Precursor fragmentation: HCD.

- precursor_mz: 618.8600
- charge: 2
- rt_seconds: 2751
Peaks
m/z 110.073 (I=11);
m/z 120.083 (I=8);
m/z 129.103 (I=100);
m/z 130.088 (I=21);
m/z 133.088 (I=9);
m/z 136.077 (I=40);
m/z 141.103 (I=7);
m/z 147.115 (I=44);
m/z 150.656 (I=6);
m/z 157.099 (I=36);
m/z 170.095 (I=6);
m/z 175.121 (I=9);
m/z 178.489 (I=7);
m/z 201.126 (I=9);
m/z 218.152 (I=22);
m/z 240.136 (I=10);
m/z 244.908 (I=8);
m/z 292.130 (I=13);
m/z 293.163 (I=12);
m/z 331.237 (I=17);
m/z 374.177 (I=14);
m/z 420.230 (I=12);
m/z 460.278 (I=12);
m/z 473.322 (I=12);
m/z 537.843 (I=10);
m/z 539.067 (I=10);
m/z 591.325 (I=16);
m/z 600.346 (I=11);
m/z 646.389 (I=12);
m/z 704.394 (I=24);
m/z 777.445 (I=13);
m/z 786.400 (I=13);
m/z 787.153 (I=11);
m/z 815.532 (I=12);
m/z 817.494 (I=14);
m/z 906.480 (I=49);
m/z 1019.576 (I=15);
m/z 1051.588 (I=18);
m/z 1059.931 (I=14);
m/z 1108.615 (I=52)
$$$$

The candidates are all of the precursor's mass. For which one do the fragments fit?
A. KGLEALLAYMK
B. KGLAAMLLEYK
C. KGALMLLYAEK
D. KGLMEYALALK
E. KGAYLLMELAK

E: KGAYLLMELAK. Matched b and y ions: 3 for A, 3 for B, 3 for C, 5 for D and 14 for E.

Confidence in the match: very strong
Annotated peaks: 129.103 = y_1-18, 1108.615 = y_10, 906.480 = b_8, 147.115 = y_1, 136.077 = imm. Y, 704.394 = y_6, 218.152 = y_2, 130.088 = y_1-17, 1051.588 = y_9, 331.237 = y_3, 591.325 = y_5, 1019.576 = b_9, 817.494 = y_7, 374.177 = int LME, 777.445 = b_7, 292.130 = int GAY, 460.278 = y_4, 646.389 = b_6, 420.230 = b_4, 240.136 = b_3-17, 201.126 = y_2-17